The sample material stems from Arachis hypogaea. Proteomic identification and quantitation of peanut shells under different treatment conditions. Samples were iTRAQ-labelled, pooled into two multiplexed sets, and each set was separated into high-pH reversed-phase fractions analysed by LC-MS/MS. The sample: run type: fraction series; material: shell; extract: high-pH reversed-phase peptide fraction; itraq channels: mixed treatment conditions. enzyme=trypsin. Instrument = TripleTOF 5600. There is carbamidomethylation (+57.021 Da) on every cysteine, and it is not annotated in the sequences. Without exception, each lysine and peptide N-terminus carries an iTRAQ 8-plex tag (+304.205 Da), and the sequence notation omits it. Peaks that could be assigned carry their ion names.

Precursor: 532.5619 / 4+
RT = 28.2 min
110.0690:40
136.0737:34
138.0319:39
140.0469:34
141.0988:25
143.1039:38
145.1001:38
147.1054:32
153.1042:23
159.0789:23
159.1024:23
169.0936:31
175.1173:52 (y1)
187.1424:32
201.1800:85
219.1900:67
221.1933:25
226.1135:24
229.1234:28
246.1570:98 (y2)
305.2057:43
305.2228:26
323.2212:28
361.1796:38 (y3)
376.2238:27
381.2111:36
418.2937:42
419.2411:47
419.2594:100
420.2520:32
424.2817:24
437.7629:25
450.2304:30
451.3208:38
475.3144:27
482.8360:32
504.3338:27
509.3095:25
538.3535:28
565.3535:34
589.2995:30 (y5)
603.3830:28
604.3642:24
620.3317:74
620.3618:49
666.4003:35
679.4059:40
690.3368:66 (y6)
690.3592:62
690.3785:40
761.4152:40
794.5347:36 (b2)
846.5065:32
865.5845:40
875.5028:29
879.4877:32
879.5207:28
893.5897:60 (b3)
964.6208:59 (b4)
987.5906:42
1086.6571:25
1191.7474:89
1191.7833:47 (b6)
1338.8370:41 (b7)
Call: KGVAINFVTLDDAR - very strong
Backbone bonds with an ion: 10 of 13
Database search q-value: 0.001
Observed mass: 2126.218 Da
Looks chimeric with: FGLGAEVGISTSR, 3+, precursor 533.30. Ions: y4 450.2304 | y6 620.3317 | b4 679.4059 | b6 879.4877